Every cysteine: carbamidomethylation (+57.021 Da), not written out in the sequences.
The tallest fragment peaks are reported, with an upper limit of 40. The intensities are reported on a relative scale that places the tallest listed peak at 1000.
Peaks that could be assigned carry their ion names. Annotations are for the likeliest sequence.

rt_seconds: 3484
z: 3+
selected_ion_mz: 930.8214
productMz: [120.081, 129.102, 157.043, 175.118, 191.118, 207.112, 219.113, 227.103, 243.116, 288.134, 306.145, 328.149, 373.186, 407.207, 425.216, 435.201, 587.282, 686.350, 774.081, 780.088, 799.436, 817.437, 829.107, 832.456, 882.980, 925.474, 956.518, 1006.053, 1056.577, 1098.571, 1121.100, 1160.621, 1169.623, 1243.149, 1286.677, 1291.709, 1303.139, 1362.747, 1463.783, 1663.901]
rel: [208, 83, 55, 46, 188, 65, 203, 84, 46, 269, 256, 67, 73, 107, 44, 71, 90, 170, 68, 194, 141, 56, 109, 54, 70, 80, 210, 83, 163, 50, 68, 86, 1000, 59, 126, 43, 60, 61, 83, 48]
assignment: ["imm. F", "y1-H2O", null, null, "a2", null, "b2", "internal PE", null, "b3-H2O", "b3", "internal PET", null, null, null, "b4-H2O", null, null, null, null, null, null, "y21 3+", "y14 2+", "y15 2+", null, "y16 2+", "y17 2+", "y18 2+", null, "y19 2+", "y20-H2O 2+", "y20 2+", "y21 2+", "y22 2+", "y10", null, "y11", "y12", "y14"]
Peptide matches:
#1 AFSFPETVFTTVTAYQNQQITRLK (prob. 99%)
PTMs: none; Formula: C128H196N32O38; Bond coverage: 12 of 23

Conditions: Conditions of this sample: run type: standard. Ions fragmented via HCD. Material: synthetic peptides.